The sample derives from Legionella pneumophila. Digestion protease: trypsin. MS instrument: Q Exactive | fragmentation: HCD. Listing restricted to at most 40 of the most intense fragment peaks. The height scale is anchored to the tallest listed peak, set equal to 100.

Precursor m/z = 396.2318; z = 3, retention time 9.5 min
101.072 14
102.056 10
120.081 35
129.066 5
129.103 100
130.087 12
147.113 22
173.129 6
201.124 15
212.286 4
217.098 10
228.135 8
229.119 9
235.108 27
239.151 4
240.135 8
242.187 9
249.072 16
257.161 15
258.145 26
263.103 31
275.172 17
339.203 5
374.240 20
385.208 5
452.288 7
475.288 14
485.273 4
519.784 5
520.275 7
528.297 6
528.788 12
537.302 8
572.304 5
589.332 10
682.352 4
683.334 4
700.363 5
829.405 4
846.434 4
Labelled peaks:
  129.103 y1-H2O
  258.145 y2-NH3
  147.113 y1
  374.240 y3
  275.172 y2
  257.161 y2-H2O
  101.072 immonium Q
  475.288 y4
  130.087 y1-NH3
  528.788 y9-NH3^2+
  102.056 immonium E
  589.332 y5
  242.187 b2
  537.302 y9^2+
  452.288 b4-H2O
  528.297 y9-H2O^2+
  700.363 y6-NH3
  572.304 y5-NH3
  846.434 y7
  829.405 y7-NH3
  485.273 internal-KVEQ
Peptide candidates: {"IKVEQNTVQK": 0.99}
Modified residues: none
Elemental formula: C51H91N15O17
Bond coverage: 8 of 9
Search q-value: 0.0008
Protein: Uroporphyrinogen-III C-methyltransferase (JBJ86_01185, A0AAN5PH27)
Observed mass: 1185.674 Da
Residues whose order the peaks leave open: E4-Q5